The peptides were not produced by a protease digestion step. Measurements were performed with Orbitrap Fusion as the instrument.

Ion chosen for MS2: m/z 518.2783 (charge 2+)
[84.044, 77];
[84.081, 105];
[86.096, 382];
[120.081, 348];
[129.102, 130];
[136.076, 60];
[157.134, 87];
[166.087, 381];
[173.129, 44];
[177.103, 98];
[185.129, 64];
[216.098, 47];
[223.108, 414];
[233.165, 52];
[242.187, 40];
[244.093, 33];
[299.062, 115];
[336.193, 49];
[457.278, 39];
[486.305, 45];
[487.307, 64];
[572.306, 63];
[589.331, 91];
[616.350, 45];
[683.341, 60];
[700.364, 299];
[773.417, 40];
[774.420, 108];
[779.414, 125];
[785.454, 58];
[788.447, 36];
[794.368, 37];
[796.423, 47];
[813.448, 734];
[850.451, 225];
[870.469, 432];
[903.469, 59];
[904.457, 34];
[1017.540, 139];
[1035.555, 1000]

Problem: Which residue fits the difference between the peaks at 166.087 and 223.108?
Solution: The observed gap, 57.021, agrees with the residue mass of glycine (G), 57.021.

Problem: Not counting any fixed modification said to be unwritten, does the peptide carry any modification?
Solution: No reportable modification.

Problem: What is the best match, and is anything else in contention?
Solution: KLSQDQIGF [very high, 99%]

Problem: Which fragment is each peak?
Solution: 166.087 [y1], 223.108 [y2], 336.193 [y3], 794.368 [y7], 242.187 [b2], 457.278 [b4], 572.306 [b5], 700.364 [b6], 813.448 [b7], 870.469 [b8], 683.341 [b6-NH3], 796.423 [b7-NH3], 785.454 [a7], 1035.555 [parent], 216.098 [SQ internal], 244.093 [QD internal], 84.044 [imm Q-NH3], 84.081 [imm K-NH3], 86.096 [imm L/I], 120.081 [imm F]

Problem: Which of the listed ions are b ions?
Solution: b2, b4, b5, b6, b7 and b8.